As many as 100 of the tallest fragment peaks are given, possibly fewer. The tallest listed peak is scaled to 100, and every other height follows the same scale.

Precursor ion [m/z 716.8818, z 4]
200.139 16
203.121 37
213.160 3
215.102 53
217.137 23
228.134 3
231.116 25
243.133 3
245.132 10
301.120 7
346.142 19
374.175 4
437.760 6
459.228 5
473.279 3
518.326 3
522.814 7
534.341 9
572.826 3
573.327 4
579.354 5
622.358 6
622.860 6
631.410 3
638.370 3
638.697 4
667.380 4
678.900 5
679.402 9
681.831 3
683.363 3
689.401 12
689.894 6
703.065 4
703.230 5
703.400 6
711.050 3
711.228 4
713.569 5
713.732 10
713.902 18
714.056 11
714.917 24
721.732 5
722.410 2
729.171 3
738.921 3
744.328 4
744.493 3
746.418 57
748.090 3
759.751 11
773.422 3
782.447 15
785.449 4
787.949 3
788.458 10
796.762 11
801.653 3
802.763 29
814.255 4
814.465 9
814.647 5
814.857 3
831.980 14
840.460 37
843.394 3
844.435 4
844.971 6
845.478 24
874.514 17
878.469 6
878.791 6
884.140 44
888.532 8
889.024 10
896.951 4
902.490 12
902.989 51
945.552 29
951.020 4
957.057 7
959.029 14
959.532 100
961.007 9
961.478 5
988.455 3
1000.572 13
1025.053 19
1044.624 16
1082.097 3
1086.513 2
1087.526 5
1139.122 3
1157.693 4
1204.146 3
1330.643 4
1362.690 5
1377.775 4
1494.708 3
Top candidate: DVMLENYSHLVSVGYLVAKPDVIFR - firm
Chemical formula: C132H206N32O37S
Theoretical neutral mass: 2863.4942 Da
Mass error: +1.3 ppm
Intensity explained: 52%
Cleavages seen: 18 of 24
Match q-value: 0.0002
Protein match: KRAB domain-containing protein 4 (KRBOX4, Q5JUW0)
Location: 35-59
Organism: Homo sapiens
Neutral mass: 2863.498 Da
Fragment assignments: int(AK) = 200.14; int(VM-CO) = 203.12; int(LV) = 213.16; b2 = 215.10; int(ML-CO) = 217.14; int(VM) = 231.12; int(LE) = 243.13; int(ML) = 245.13; b3 = 346.14; int(MLE) = 374.18; y7²⁺ = 437.76; b4 = 459.23; y8²⁺ = 473.28; y9²⁺ = 522.81; y4 = 534.34; y10²⁺ = 579.35; y17³⁺ = 638.37; y18³⁺ = 667.38; y12²⁺ = 689.40; y19³⁺ = 721.73; y13²⁺ = 738.92; y6 = 746.42; y20³⁺ = 759.75; y14²⁺ = 782.45; y21³⁺ = 802.76; y15²⁺ = 831.98; y22³⁺ = 840.46; y7 = 874.51; y23³⁺ = 884.14; y16²⁺ = 888.53; y8 = 945.55; y17²⁺ = 957.06; y18²⁺ = 1000.57; y9 = 1044.62; y19²⁺ = 1082.10; y20²⁺ = 1139.12; y10 = 1157.69; y12 = 1377.78

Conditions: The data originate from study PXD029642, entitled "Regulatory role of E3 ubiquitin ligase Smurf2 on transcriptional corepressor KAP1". In terms of species, the sample is from Homo sapiens. Experimental condition: strain: HEK293T; material: cells; genotype: FLAG-KAP1 overexpression. Digestion protease: trypsin. Instrument = Q Exactive; fragmentation = HCD.